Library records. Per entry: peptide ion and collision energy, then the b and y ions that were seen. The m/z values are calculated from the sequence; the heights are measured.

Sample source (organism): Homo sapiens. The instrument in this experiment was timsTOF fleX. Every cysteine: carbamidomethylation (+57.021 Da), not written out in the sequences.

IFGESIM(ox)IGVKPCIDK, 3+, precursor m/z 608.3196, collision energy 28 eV
447.224	38	b4
632.307	100	y5
688.867	69	y12 2+
753.389	79	y13 2+
760.402	40	y6
781.409	37	b14 2+
781.899	86	y14 2+
855.434	38	y15 2+
859.471	29	y7
907.459	70	b8
916.492	10	y8
1029.576	49	y9

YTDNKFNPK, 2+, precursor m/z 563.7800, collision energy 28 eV
244.166	71	y2
358.208	73	y3
380.145	16	b3
505.277	59	y4
633.372	66	y5
747.415	100	y6
769.352	82	b6
862.442	91	y7
963.489	89	y8

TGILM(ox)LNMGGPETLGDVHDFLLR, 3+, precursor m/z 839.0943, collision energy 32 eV
272.160	70	b3
401.287	35	y3
532.280	76	b5
645.364	41	b6
756.396	90	y13 2+
759.407	71	b7
784.907	59	y14 2+
800.441	53	y6
813.418	82	y15 2+
878.938	30	y16 2+
890.447	79	b8
899.510	11	y7
992.501	100	y18 2+
1066.019	97	y19 2+
1071.558	22	y9

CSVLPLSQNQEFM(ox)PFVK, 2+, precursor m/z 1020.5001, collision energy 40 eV
347.138	91	b3
460.222	100	b4
490.302	59	y4
670.359	40	b6
784.406	42	y6
885.450	59	b8
1155.550	46	y9
1256.594	24	b11
1403.662	12	b12
1580.778	40	y13

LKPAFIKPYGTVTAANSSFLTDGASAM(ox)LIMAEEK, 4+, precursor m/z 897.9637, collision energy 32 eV
405.198	40	y3
476.235	72	y4
490.743	49	y8 2+
557.345	37	b5
558.334	27	b10 2+
569.778	70	y10 2+
605.296	60	y11 2+
607.276	77	y5
658.392	46	b12 2+
670.429	54	b6
691.321	51	y13 2+
708.916	30	b13 2+
720.360	100	y6
741.844	7	y14 2+
744.435	50	b14 2+
779.953	70	b15 2+
798.386	63	y15 2+
833.444	16	y7
871.921	31	y16 2+
880.491	34	b17 2+
924.007	48	b18 2+
980.479	16	y8
997.541	28	b19 2+
1051.493	42	y20 2+
1051.516	49	y9
1054.083	36	b20 2+
1104.607	49	b21 2+
1137.535	22	y22 2+
1138.548	39	y10
1162.120	7	b22 2+
1190.631	55	b23 2+
1226.150	20	b24 2+
1266.607	7	y12
1381.634	16	y13
1482.682	14	y14
1595.766	23	y15

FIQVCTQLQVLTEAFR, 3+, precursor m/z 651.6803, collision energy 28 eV
389.218	84	b3
393.224	59	y3
482.267	85	y8 2+
488.287	97	b4
522.267	60	y4
623.315	100	y5
648.317	37	b5
653.362	71	y11 2+
736.399	71	y6
782.911	89	y13 2+
835.467	100	y7
877.424	12	b7
963.526	98	y8
990.508	70	b8
1076.610	42	y9
1118.566	11	b9
1204.668	41	y10
1217.635	24	b10

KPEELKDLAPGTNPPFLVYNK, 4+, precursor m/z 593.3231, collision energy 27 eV
484.240	10	b4
489.276	100	y8 2+
512.787	50	b9 2+
523.287	9	y4
561.314	71	b10 2+
597.324	65	b5
636.372	70	y5
640.348	74	b12 2+
697.370	85	b13 2+
783.440	40	y6
840.446	41	b7
867.957	79	b16 2+
880.493	41	y7
924.499	14	b17 2+
953.530	76	b8
977.545	61	y8
1024.567	41	b9

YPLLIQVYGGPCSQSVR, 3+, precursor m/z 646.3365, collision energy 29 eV
361.219	37	y3
417.200	60	y7 2+
445.711	74	y8 2+
474.222	51	y9 2+
487.292	31	b4
489.278	28	y4
555.753	47	y10 2+
576.310	39	y5
600.376	7	b5
605.288	23	y11 2+
728.434	56	b6
736.341	31	y6
827.503	100	b7
833.393	42	y7
890.415	20	y8
947.436	21	y9
990.566	23	b8
1047.587	22	b9
1104.609	6	b10
1110.500	37	y10
1209.568	6	y11

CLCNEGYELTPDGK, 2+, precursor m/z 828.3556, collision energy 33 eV
274.122	9	b2
319.161	81	y3
416.214	86	y4
434.153	59	b3
517.262	100	y5
548.196	22	b4
630.346	58	y6
677.238	64	b5
734.260	46	b6
759.388	65	y7
897.323	61	b7
922.452	37	y8
979.473	59	y9
1026.366	61	b8
1108.516	13	y10
1139.450	9	b9
1222.559	25	y11
1240.497	20	b10
1382.589	40	y12
1509.599	45	b13